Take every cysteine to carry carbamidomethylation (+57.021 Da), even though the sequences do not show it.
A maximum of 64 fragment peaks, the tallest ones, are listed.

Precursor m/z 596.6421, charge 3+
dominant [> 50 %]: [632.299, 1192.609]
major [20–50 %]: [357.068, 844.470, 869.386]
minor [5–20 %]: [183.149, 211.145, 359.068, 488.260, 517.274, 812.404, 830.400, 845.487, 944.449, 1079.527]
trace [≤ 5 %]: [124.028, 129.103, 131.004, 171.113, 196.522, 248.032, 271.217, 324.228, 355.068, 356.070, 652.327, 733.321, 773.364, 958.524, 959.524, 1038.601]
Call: RSSSVDPTNPTEIEKK 90%
Mods: none | Mass error: -0.9 ppm | Explained intensity: 33% | Protein: Uncharacterized protein LOC113494676 isoform X1 (LOC113494676, A0A7E5VKP1) | Order not shown by the fragments: R1-V5, P7-T8, P10-K16
Peak annotations: b6 = 632.299, y7 = 844.470, b8 = 830.400, b9 = 944.449, b5 = 517.274, y1-H2O = 129.103, y8 = 958.524

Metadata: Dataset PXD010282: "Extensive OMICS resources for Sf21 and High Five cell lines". The study's record names Spodoptera frugiperda and Trichoplusia ni. Sample conditions: strain: High Five; material: cells; extract: tryptic peptides, high pH reversed-phase prefractionated; method: MaxQuant Andromeda peak list, HCD FTMS. Enzyme: trypsin. These are deconvoluted peaks, so an ion of higher charge, the precursor included, can appear at its 1+ m/z.